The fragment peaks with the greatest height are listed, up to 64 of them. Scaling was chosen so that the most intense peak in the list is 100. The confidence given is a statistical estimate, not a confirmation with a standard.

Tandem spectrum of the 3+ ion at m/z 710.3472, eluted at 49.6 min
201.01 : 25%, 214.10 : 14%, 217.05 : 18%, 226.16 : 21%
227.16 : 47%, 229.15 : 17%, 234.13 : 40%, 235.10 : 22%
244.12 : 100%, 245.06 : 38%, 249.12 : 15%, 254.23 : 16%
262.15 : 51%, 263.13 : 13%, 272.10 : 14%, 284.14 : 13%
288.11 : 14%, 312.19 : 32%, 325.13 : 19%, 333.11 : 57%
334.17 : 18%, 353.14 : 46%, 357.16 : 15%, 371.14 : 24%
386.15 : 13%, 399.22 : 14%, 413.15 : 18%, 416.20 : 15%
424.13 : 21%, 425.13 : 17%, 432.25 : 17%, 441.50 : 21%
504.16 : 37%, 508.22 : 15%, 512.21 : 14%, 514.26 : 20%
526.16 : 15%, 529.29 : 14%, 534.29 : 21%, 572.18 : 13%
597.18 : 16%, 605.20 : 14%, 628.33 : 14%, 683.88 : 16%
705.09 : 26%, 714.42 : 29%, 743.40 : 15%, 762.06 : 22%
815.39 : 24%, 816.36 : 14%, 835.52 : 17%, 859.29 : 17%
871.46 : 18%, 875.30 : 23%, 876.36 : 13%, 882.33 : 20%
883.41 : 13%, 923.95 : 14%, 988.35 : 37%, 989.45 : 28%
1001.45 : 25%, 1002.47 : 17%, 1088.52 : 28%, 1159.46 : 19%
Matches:
#1 EDGSAELTHC[+57.0215]FPVDITIPK [very likely]
PTMs: carbamidomethylation on C10 | Theoretical neutral mass: 2128.0147 Da | Explained intensity: 22% | Source protein: Stage VI sporulation protein D (spoVID, P37963) | Location: 81-99 | Organism: Bacillus subtilis
What each peak is:
244.12	y2
357.16	y3
882.33	y8
714.42	y12^2
835.52	y14^2
226.16	y2-18
284.14	b3-18
371.14	b4-18
217.05	a2
227.16	b2-18 or y2-17
883.41	y8 iso1

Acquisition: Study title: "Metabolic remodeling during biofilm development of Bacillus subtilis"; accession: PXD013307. The sample material stems from Bacillus subtilis subsp. subtilis NCIB 3610 = ATCC 6051 = DSM 10. The digest was prepared with trypsin. Fragmentation was carried out by HCD. The fragment scans are low resolution (about ±0.5 m/z).